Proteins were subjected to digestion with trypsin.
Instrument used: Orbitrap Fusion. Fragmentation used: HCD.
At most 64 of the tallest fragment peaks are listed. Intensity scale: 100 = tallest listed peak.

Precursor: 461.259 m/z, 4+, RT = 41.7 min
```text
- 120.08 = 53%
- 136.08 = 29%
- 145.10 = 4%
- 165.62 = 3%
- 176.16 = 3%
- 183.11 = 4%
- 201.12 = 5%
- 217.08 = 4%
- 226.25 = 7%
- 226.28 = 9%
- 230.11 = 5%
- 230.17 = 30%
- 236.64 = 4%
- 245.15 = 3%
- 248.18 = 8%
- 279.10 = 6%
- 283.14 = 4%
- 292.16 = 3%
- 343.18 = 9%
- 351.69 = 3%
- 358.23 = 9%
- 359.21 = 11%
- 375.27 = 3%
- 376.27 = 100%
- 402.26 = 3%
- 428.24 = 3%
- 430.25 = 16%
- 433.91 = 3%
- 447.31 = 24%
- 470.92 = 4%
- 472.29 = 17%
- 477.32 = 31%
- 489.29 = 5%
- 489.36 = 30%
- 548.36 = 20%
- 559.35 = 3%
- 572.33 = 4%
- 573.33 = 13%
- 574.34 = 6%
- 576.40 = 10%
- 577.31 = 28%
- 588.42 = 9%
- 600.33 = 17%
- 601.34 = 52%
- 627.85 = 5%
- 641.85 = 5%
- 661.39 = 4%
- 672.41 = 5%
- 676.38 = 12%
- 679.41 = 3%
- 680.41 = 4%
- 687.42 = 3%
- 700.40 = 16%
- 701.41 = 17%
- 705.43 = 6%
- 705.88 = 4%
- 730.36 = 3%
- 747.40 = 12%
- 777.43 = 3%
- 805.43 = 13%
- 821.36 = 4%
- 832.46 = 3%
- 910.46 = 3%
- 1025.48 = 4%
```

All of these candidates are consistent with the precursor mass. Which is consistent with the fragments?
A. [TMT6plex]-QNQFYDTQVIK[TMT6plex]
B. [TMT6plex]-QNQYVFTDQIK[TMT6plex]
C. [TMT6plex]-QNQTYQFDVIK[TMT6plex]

Candidate A. Matches among the b and y ions: 7 for A, 4 for B and 5 for C.

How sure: 0.99
Peak assignments:
| m/z | ion |
|---|---|
| 376.27 | y1 |
| 588.42 | y3 |
| 358.23 | b1 |
| 600.33 | b3 |
| 747.40 | b4 |
| 910.46 | b5 |
| 1025.48 | b6 |
| 572.33 | a3 |
| 120.08 | imm. F |
| 136.08 | imm. Y |
| 230.17 | cleaved tag |